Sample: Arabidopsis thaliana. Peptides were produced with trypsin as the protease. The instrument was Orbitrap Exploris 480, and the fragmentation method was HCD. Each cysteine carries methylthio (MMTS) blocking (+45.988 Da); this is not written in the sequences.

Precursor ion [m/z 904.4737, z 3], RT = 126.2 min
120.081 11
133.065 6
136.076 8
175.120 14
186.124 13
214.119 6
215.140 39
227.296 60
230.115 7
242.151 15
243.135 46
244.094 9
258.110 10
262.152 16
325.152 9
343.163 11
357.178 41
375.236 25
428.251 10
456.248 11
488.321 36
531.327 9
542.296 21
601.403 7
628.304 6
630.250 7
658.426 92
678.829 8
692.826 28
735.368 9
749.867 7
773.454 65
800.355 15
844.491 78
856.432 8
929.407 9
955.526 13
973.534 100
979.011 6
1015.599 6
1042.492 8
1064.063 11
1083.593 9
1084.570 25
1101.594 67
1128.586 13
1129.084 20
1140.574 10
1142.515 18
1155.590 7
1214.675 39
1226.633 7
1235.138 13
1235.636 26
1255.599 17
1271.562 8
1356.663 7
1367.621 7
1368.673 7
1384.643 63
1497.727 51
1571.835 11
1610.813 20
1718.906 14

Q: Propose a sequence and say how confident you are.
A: IENVEGLTHFDEILQEADGIILSR (fairly high, 90%)

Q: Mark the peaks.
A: 120.081 [Imm-F] | 175.120 [y1] | 186.124 [internal-NV-28] | 214.119 [internal-NV] | 215.140 [a2] | 230.115 [internal-QE-28] | 242.151 [internal-LQ] | 243.135 [b2] | 244.094 [internal-EN] | 258.110 [internal-QE] | 262.152 [y2] | 325.152 [internal-ENV-18] | 343.163 [internal-ENV] | 357.178 [b3] | 375.236 [y3] | 428.251 [a4] | 456.248 [b4] | 488.321 [y4] | 542.296 [y10-18^2+] | 601.403 [y5] | 628.304 [b11^2+] | 658.426 [y6] | 692.826 [b12^2+] | 773.454 [y7] | 844.491 [y8] | 955.526 [y9-18] | 973.534 [y9] | 979.011 [y17^2+] | 1064.063 [y19^2+] | 1083.593 [y10-18] | 1084.570 [y10-17] | 1101.594 [y10] | 1128.586 [y20^2+] | 1129.084 [y20^2+ M+1] | 1140.574 [b10] | 1214.675 [y11] | 1226.633 [y22-17^2+] | 1235.138 [y22^2+] | 1235.636 [y22^2+ M+1] | 1255.599 [b11] | 1367.621 [b12-17] | 1384.643 [b12] | 1497.727 [b13] | 1571.835 [y14] | 1610.813 [b14] | 1718.906 [y15]

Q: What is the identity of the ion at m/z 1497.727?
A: Peak m/z 1497.727 -> b13: the first 13 residues (IENVEGLTHFDEI), charge 1+.